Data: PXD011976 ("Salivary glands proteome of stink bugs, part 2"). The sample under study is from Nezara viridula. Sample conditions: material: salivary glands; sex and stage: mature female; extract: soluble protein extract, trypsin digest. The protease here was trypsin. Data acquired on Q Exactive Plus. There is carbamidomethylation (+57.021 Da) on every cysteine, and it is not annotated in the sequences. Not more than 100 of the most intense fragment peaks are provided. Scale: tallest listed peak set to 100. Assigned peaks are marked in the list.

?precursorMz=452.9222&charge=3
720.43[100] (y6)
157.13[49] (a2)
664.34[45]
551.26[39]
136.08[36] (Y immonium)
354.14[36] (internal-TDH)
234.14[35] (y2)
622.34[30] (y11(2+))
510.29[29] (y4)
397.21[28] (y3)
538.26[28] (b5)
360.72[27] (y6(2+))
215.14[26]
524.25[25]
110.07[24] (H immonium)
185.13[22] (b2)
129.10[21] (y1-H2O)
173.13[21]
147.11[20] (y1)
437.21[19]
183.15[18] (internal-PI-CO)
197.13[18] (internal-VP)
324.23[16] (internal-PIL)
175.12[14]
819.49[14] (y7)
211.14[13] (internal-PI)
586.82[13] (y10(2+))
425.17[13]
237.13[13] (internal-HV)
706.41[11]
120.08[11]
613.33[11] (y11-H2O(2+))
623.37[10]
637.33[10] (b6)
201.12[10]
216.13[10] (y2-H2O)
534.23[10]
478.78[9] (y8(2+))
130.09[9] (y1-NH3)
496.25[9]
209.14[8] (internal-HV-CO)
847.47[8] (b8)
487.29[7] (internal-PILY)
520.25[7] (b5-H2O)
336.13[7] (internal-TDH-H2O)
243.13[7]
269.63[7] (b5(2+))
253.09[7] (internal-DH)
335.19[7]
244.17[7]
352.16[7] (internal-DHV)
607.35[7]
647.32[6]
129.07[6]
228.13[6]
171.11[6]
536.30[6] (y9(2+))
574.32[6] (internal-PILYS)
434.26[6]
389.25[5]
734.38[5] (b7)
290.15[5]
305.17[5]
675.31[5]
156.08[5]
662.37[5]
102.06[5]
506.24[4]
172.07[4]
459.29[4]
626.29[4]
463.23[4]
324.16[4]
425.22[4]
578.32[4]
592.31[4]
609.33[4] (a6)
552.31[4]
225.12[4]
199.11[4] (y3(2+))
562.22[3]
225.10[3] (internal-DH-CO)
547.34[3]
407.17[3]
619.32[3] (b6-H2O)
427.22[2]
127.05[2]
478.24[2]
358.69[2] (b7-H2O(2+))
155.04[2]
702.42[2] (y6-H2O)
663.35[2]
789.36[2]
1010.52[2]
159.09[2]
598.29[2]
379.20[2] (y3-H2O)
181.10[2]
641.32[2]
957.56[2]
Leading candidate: LATDHVPILYSK - 0.99
Elemental formula: C63H101N15O18; Mass error: -0.1 ppm; Matched intensity: 63%; Bonds covered: 11 of 11; From protein: glutamine--fructose-6-phosphate transaminase (isomerizing) (NEZAVI_LOCUS15056, A0A9P0MXF1); Location: 210-221; Precursor neutral mass: 1355.745 Da; Order not shown by the fragments: none